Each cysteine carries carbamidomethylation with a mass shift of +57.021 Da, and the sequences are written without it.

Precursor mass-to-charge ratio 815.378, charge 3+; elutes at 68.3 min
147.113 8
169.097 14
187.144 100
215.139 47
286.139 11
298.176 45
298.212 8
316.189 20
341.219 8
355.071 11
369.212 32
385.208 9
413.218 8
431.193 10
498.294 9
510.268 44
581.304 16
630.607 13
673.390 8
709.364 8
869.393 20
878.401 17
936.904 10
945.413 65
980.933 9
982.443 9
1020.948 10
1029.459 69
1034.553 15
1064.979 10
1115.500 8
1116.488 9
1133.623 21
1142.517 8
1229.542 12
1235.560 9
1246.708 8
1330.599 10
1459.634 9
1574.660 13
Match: TLTAPAPFADETSCLCQAPHEK, near certain
Chemical formula: C104H162N28O36S2 | Bond coverage: 16 of 21 | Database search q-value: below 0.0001 | Protein: choline-phosphate cytidylyltransferase (PCYT1B, A0AAA9SPG8) | Location: 40-61 | Neutral mass: 2443.112 Da | Stretches of unproven order: T1-L2, P7-A9, C14-L15, H20-E21
Peaks accounted for: 147.11 [y1]; 169.10 [internal-AP]; 187.14 [a2]; 215.14 [b2]; 298.18 [b3-H2O]; 316.19 [b3]; 369.21 [b4-H2O]; 413.22 [y3]; 431.19 [internal-PFAD]; 510.27 [y4]; 581.30 [y5]; 709.36 [y6]; 869.39 [y7]; 936.90 [y16-NH3++]; 945.41 [y16++]; 980.93 [y17++]; 1020.95 [y18-NH3++]; 1029.46 [y18++]; 1064.98 [y19++]; 1115.50 [y20++]; 1142.52 [y9]; 1229.54 [y10]; 1330.60 [y11]; 1459.63 [y12]; 1574.66 [y13]

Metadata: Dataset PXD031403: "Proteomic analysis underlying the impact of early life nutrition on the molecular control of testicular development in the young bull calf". The sample was sourced from Bos taurus. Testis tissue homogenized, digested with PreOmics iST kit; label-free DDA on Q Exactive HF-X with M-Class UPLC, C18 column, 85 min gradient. Experimental condition: material: testes parenchyma. The digesting enzyme was trypsin. Fragmentation technique: HCD.